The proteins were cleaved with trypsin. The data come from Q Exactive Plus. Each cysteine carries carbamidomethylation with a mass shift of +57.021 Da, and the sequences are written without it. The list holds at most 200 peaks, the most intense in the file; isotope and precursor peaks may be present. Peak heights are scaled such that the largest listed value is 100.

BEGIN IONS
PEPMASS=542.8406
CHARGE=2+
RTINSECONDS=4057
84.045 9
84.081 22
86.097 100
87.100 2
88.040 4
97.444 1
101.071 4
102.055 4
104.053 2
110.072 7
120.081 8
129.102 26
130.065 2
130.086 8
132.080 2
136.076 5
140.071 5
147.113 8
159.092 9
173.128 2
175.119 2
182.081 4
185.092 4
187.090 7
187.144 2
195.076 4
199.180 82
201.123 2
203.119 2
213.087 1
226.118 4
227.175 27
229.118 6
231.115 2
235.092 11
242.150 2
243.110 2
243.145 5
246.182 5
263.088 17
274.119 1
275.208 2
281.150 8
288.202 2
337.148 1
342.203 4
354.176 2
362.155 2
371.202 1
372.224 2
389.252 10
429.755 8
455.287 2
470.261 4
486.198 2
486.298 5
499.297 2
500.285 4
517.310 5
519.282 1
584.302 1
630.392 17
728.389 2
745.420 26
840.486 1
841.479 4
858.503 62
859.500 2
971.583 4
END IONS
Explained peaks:
y1: 147.113
y2: 275.208
y3: 389.252
y4: 517.310
y5: 630.392
y6: 745.420
y7: 858.503
y7++: 429.755
y8: 971.583
y8++: 486.298
b2: 227.175
b4: 455.287
y1-H2O: 129.102
y1-NH3: 130.086
y3-NH3: 372.224
y4-H2O: 499.297
y4-NH3: 500.285
y6-NH3: 728.389
y7-NH3: 841.479
a2: 199.180
int. LD-CO: 201.123
int. LD: 229.118
int. IQ: 242.150
int. QN: 243.110
int. NK: 243.145
int. ILD: 342.203
int. QNK: 371.202
int. LDIQ: 470.261
Imm-Q-NH3: 84.045
Imm-K-NH3: 84.081
Imm-L/I: 86.097
Imm-D: 88.040
Imm-Q: 101.071
Imm-L/I iso1: 87.100
y7 iso1: 859.500
Plausible peptides: {"LILDIQNKK": 0.99}
PTMs: none
Calculated mass: 1083.6652 Da
Mass error: +1.3 ppm
Intensity explained: 78%
Backbone bonds with an ion: 8 of 8
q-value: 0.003
Observed mass: 1083.667 Da
Order not shown by the fragments: none